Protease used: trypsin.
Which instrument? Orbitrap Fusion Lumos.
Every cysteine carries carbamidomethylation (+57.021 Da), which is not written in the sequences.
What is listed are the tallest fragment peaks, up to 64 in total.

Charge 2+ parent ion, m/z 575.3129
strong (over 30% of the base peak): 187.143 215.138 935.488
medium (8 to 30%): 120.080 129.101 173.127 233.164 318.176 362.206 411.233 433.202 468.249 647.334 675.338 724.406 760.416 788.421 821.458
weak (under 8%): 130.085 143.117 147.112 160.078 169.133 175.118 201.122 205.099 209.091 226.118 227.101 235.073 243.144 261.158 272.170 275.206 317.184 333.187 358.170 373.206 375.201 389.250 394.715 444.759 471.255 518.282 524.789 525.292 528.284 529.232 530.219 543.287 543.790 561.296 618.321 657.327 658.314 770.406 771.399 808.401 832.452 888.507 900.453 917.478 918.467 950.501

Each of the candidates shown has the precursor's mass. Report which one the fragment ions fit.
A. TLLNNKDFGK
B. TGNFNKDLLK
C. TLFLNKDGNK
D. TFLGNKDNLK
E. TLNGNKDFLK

(C)

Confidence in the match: 99%
Assignments: 187.143 is a2, 935.488 is y8, 215.138 is b2, 675.338 is y6, 788.421 is y7, 129.101 is y1-H2O, 468.249 is y8²⁺, 120.080 is imm F, 318.176 is y3, 433.202 is y4, 362.206 is b3, 561.296 is y5, 147.112 is y1, 918.467 is y8-NH3, 658.314 is y6-NH3, 261.158 is y2, 771.399 is y7-NH3, 917.478 is y8-H2O, 243.144 is y2-H2O, 130.085 is y1-NH3, 471.255 is internal LNKD, 358.170 is internal NKD, 394.715 is y7²⁺, 832.452 is b7, 525.292 is y9²⁺ iso1, 770.406 is y7-H2O, 657.327 is y6-H2O, 375.201 is internal FLN, 543.287 is y5-H2O, 524.789 is y9²⁺
Another precursor seems to contribute: TVEPPVQQPR, charge 2, m/z 575.81; its peaks: 175.118 is y1, 201.122 is b2, 272.170 is y2, 528.284 is y4, 724.406 is y6, 821.458 is y7, 950.501 is y8